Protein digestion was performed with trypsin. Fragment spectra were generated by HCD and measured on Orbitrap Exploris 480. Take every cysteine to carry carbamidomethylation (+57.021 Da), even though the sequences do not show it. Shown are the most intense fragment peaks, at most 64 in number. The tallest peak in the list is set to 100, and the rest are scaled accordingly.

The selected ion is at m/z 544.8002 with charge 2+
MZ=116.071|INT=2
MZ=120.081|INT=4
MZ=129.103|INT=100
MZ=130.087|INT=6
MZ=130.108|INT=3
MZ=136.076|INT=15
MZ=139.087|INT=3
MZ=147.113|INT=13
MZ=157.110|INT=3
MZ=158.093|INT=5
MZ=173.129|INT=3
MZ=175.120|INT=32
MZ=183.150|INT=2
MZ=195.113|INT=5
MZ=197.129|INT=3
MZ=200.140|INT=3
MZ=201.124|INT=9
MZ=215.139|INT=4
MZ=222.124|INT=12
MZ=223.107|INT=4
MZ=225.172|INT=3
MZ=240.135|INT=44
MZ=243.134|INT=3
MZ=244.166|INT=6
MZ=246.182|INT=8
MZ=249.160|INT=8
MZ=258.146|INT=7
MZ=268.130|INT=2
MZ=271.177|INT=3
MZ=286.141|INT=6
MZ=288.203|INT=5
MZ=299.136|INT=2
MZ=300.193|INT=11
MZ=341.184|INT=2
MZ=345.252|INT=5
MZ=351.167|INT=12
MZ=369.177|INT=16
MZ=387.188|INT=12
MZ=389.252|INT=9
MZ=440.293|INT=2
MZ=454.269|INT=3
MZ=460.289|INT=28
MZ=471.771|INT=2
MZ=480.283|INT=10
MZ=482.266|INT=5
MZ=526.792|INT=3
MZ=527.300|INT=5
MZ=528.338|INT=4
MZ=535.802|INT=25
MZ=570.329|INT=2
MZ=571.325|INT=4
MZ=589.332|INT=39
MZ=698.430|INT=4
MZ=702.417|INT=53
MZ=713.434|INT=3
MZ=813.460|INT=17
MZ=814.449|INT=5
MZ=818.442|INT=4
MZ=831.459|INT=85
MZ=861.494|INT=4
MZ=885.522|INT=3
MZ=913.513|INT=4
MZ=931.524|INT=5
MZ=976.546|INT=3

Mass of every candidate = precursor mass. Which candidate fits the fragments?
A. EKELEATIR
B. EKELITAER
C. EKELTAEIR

Answer: A, EKELEATIR.

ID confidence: 0.99
Assigned peaks:
- 157.11: y1-H2O
- 158.09: y1-NH3
- 175.12: y1
- 197.13: int. TI-H2O
- 215.14: int. TI
- 240.14: b2-H2O
- 243.13: int. EL
- 258.15: b2
- 271.18: y2-NH3
- 288.20: y2
- 369.18: b3-H2O
- 387.19: b3
- 389.25: y3
- 460.29: y4
- 471.77: y8-NH3++
- 480.28: y8++
- 482.27: b4-H2O
- 535.80: prec-H2O++
- 571.33: y5-H2O
- 589.33: y5
- 702.42: y6
- 831.46: y7